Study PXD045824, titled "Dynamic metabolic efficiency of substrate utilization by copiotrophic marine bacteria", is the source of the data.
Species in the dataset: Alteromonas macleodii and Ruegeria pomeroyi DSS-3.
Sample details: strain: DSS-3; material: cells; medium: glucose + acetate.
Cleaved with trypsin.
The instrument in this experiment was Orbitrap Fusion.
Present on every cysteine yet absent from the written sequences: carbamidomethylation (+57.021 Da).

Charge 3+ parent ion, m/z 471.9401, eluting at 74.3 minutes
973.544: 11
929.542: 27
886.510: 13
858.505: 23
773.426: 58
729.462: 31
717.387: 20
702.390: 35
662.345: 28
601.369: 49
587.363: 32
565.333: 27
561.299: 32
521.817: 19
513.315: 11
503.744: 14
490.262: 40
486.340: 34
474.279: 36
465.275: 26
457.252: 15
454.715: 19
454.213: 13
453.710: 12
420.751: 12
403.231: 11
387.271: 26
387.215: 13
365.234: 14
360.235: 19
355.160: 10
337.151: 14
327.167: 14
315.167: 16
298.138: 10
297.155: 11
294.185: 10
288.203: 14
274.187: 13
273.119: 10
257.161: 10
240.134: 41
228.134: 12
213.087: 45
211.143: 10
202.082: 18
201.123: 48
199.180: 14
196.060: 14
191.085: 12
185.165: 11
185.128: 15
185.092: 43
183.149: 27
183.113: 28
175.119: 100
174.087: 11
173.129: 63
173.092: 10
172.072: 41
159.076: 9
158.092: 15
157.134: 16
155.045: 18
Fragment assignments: y1 = 175.119, y2 = 274.187, y3 = 387.271, y4 = 486.340, y5 = 601.369, y6 = 729.462, y6(2+) = 365.234, y7 = 858.505, y8 = 929.542, y8(2+) = 465.275, y9(2+) = 521.817, y10(2+) = 565.333, b2 = 172.072, y1-17 = 158.092, y7-18(2+) = 420.751, b2-17 = 155.045, b4-17 = 355.160, a3 = 257.161, internal-NLS-18 = 297.155, internal-NLS = 315.167
ID: GNLSLAEKDVLVR (confident)
Monoisotopic mass: 1412.7987 Da | Precursor error: -0.2 ppm | Explained intensity: 36% | Bonds covered: 11 of 12 | Protein's organism: Ruegeria pomeroyi | Precursor neutral mass: 1412.798 Da | Order taken from the database: G1-N2
Likely also present: DPINSLADLNGKR, 3+, precursor 471.59. Ions: b2 = 213.087, y3 = 360.235, y4 = 474.279, y5 = 587.363, y6 = 702.390, y7 = 773.426, y8 = 886.510, y9 = 973.544